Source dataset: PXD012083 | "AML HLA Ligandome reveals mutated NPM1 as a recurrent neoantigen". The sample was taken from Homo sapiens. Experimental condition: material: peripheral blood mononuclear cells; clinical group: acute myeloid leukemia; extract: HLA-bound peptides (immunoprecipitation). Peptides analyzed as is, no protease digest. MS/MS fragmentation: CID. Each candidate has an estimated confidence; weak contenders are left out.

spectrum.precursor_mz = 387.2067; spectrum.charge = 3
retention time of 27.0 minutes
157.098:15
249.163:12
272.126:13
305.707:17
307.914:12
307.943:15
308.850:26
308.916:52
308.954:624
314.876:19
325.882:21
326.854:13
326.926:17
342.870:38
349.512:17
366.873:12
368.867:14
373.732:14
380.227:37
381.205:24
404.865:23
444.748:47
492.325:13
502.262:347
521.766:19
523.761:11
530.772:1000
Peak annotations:
380.227 → y7++
444.748 → y8++ +E
502.262 → y9++ +D
530.772 → y10++ +G
157.098 → b2 +VG
272.126 → b3 +D
521.766 → y10-H2O++
381.205 → precursor-H2O+++
Sequence: VGDEAQSKRGI (confidence 90%)
Elemental formula: C47H82N16O18 | Calculated mass: 1158.5993 Da | Precursor error: -0.9 ppm | Explained intensity: 61% | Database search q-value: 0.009 | Precursor neutral mass: 1158.598 Da